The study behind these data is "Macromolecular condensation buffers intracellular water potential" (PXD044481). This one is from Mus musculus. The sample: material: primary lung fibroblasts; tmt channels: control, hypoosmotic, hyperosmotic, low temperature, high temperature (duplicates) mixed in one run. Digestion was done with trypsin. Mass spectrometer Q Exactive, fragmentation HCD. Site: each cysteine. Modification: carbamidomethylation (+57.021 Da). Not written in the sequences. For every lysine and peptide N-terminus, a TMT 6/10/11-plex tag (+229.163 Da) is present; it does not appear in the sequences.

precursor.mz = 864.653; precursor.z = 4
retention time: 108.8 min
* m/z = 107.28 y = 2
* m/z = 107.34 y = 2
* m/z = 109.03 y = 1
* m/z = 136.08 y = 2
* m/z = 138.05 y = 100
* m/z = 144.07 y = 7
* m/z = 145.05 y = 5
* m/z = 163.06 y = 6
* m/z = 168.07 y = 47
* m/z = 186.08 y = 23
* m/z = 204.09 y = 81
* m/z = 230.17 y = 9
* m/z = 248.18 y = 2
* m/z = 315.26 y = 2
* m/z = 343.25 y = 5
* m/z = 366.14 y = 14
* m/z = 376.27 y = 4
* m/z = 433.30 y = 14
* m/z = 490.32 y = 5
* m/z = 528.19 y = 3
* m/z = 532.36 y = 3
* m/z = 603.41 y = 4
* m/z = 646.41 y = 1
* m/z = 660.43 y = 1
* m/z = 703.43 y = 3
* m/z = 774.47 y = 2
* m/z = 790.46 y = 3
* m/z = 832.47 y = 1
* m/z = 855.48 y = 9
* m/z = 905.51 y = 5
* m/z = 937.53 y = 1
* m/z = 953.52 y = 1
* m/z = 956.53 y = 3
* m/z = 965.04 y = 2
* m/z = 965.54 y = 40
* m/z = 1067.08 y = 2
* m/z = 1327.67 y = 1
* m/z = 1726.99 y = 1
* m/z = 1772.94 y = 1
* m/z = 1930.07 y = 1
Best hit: LFLGNYSGNVGK plus an N-glycan near 1728 Da; its composition is open, taking the precursor as the M+1 isotope peak (prob. 90%)
Measured neutral mass: 3454.583 Da
Peak annotations:
* m/z = 107.28 y = 2 id = ?
* m/z = 107.34 y = 2 id = ?
* m/z = 109.03 y = 1 id = ?
* m/z = 136.08 y = 2 id = Imm-Y
* m/z = 138.05 y = 100 id = ox HexNAc fragment
* m/z = 144.07 y = 7 id = ox HexNAc fragment
* m/z = 145.05 y = 5 id = ?
* m/z = 163.06 y = 6 id = ?
* m/z = 168.07 y = 47 id = ox HexNAc-2H2O
* m/z = 186.08 y = 23 id = ox HexNAc-H2O
* m/z = 204.09 y = 81 id = ox HexNAc
* m/z = 230.17 y = 9 id = intact tag
* m/z = 248.18 y = 2 id = ?
* m/z = 315.26 y = 2 id = a1
* m/z = 343.25 y = 5 id = b1
* m/z = 366.14 y = 14 id = ox HexHexNAc
* m/z = 376.27 y = 4 id = y1
* m/z = 433.30 y = 14 id = y2
* m/z = 490.32 y = 5 id = b2
* m/z = 528.19 y = 3 id = ox Hex2HexNAc
* m/z = 532.36 y = 3 id = y3
* m/z = 603.41 y = 4 id = b3
* m/z = 646.41 y = 1 id = y4
* m/z = 660.43 y = 1 id = b4
* m/z = 703.43 y = 3 id = y5
* m/z = 774.47 y = 2 id = b5
* m/z = 790.46 y = 3 id = y6
* m/z = 832.47 y = 1 id = ?
* m/z = 855.48 y = 9 id = ?
* m/z = 905.51 y = 5 id = ?
* m/z = 937.53 y = 1 id = b6
* m/z = 953.52 y = 1 id = y7
* m/z = 956.53 y = 3 id = ?
* m/z = 965.04 y = 2 id = ?
* m/z = 965.54 y = 40 id = Y1^2+
* m/z = 1067.08 y = 2 id = Y2^2+
* m/z = 1327.67 y = 1 id = ?
* m/z = 1726.99 y = 1 id = Y0
* m/z = 1772.94 y = 1 id = ?
* m/z = 1930.07 y = 1 id = Y1